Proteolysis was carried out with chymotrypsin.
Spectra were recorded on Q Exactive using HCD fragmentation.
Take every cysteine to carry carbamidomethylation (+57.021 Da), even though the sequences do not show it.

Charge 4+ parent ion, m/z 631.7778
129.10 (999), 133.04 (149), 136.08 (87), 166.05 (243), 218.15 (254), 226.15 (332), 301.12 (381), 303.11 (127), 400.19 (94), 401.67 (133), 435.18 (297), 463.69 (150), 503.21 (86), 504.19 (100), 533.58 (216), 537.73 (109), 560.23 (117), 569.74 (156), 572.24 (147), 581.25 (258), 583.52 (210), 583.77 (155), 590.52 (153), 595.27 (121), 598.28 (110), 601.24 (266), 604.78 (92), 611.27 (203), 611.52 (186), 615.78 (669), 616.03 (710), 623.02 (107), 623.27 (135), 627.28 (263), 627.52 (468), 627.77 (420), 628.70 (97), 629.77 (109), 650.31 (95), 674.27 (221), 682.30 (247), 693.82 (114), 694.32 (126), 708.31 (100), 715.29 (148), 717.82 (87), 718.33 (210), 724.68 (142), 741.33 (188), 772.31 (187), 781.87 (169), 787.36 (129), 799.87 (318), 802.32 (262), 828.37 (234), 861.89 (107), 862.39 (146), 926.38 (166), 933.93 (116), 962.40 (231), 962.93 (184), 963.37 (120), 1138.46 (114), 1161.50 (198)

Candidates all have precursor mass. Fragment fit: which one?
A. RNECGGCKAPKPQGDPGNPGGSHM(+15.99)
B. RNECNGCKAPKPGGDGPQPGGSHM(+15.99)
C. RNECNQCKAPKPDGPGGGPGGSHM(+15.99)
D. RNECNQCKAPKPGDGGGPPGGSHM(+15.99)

The peptide is RNECNQCKAPKPDGPGGGPGGSHM(+15.99) (C).

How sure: 0.99
Matched peaks: imm(C(cam)) 133.04, y1 166.05, PK internal 226.15, y6++ 301.12, y2 303.11, b3 400.19, b6++ 401.67, y10++ 435.18, y11++ 463.69, y5 504.19, b13+++ 533.58, y13-CH4SO++ 537.73, b4 560.23, y13++ 569.74, b9-H2O++ 572.24, b9++ 581.25, y6 601.24, prec-CH4SO++++ 615.78, prec-CH4SO++++ M+1 616.03, prec-H2O++++ 627.28, prec-NH3++++ 627.52, prec-NH3++++ M+1 627.77, b10++ 629.77, y15-CH4SO++ 650.31, b5 674.27, y15++ 682.30, b11++ 693.82, b11++ M+1 694.32, y9-CH4SO 708.31, y8 715.29, y16++ 717.82, b22+++ 741.33, y9 772.31, y17++ 781.87, b13++ 799.87, b6 802.32, b14++ 828.37, y18++ 861.89, y18++ M+1 862.39, y11 926.38, b17++ 933.93, y13 1138.46, b9 1161.50